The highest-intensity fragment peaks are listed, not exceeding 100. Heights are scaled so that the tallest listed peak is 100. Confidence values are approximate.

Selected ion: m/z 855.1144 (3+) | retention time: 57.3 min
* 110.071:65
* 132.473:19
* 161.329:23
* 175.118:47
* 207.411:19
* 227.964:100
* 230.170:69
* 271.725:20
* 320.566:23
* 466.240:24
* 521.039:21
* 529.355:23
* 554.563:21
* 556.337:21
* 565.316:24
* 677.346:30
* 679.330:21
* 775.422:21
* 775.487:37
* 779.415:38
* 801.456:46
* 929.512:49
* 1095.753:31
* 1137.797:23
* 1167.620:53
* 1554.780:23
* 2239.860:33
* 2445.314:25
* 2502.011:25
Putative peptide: (tmt)-TAYVDTSASSAITHQSNVNLVR - strong
Monoisotopic mass: 2562.3241 Da | Intensity explained: 40% | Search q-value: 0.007 | Measured neutral mass: 2562.321 Da | Residues whose order the peaks leave open: T1-Y3, V4-D5, T6-I12, T13-H14, S16-V21
Annotation: 175.118 (y1); 801.456 (y7); 929.512 (y8); 1167.620 (y10); 565.316 (b3); 779.415 (b5); 110.071 (immonium H); 230.170 (intact tag)

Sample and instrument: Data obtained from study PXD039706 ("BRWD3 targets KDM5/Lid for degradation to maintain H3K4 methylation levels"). The material is from Drosophila melanogaster. Sample conditions: material: embryos; time: 18-24 h after egg laying; extract: anti-HA immunoprecipitation; mixed conditions: BRWD3-HA IP and Oregon-R control IP, 3 replicates each. Proteolysis was carried out with trypsin. MS/MS on Orbitrap Fusion, fragmentation by HCD.